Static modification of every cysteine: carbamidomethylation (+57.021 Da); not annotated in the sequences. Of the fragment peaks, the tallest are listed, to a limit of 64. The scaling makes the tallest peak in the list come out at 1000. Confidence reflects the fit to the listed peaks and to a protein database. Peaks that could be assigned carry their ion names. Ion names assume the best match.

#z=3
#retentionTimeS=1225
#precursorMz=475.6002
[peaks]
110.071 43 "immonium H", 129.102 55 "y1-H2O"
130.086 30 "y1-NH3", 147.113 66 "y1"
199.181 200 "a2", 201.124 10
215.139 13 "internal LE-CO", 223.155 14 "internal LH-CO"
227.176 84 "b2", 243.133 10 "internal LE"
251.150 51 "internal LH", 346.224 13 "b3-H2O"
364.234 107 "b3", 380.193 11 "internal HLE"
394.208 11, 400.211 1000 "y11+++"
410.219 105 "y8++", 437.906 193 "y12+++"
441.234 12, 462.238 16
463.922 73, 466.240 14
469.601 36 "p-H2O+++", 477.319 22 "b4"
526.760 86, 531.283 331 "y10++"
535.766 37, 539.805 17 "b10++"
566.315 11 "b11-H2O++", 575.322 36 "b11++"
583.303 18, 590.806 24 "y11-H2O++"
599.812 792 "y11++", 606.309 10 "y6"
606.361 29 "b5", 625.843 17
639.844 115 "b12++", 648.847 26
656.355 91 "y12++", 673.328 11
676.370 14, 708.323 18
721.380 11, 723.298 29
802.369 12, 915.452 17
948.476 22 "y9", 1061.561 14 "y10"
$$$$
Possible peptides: {"LLHLEGRTGTAEK": "99%"}
Modifications: none | Error: +0.3 ppm | Matched intensity: 89% | Order not fixed by the main ion series: G6-R7, T8-T10

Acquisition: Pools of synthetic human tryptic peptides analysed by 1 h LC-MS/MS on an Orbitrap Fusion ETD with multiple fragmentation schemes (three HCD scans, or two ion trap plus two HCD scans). Sample details: run type: standard. Fragment ions were generated by HCD. These are synthetic peptides, not a digest.